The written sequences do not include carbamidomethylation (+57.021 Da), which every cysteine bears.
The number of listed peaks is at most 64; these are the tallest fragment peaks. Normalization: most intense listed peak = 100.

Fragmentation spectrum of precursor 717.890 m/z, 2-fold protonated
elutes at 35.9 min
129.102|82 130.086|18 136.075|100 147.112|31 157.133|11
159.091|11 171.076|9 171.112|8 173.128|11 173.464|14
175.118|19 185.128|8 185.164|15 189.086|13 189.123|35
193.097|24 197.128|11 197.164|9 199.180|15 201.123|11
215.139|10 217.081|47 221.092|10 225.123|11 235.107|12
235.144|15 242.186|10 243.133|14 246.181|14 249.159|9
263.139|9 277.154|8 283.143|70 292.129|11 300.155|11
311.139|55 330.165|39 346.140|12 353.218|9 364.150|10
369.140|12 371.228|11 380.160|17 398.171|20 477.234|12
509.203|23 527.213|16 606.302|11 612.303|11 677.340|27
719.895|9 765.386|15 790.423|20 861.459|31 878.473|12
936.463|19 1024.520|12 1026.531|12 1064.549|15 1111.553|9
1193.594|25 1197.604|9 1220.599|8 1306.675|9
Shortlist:
1) KLEWINNQYVK, 0.99
Chemical formula: C67H103N17O18
Calculated mass: 1433.7667 Da
Explained intensity: 31%
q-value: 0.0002
Residues the ladder does not order: N6-Q8
Interpreted peaks: 136.075 Y immonium, 129.102 y1-H2O+, 147.112 y1+, 1193.594 y9+, 130.086 y1-NH3+, 765.386 y6+, 1064.549 y8+, 246.181 y2+, 878.473 y7+, 1026.531 b8+, 159.091 W immonium, 371.228 b3+, 242.186 b2+, 1306.675 y10+, 353.218 b3-H2O+

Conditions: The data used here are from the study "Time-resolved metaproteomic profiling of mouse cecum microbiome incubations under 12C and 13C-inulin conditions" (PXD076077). The enzyme used for digestion was trypsin. Which instrument and fragmentation? Orbitrap Fusion and HCD.